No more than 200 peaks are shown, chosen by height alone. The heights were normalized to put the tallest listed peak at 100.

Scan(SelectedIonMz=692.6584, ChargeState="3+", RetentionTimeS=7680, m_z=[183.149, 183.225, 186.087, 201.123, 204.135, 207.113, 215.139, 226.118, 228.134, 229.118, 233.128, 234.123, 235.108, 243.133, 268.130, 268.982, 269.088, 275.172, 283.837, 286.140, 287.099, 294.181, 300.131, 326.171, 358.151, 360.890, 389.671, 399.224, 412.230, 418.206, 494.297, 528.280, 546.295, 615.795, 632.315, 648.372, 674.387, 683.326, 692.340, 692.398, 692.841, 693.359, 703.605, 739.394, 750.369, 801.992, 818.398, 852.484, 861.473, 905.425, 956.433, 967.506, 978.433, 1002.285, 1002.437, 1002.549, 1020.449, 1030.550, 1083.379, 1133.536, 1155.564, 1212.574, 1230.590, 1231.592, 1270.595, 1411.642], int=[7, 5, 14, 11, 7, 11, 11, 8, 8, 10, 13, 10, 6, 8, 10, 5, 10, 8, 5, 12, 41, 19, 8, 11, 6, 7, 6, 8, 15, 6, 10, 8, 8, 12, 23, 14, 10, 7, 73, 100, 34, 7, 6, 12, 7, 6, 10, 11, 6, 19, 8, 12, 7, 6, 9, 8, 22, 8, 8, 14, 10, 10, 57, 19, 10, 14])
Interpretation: DGNIGQNFPLDSWGYHAGK - 99%
Theoretical neutral mass: 2074.9497 Da
Mass error: +1.8 ppm
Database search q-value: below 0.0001
Species: Chlorobaculum tepidum
Precursor neutral mass: 2074.953 Da
Residues the ladder does not order: D1-N3, I4-F8, G14-Y15, G18-K19
Ions assigned: 204.135 is y2; 275.172 is y3; 412.230 is y4; 632.315 is y6; 818.398 is y7; 905.425 is y8; 1020.449 is y9; 1133.536 is y10; 1230.590 is y11; 615.795 is y11++; 287.099 is b3; 1002.437 is y9-H2O; 1212.574 is y11-H2O; 269.088 is b3-H2O; 300.131 is internal GQN; 326.171 is internal PLD; 358.151 is internal GYH; 1231.592 is y11 isotope

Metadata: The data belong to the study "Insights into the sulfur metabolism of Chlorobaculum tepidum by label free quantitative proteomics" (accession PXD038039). Organism(s): Chlorobaculum tepidum TLS. Enzyme used for proteolysis: trypsin. The technique used to fragment the peptides was HCD.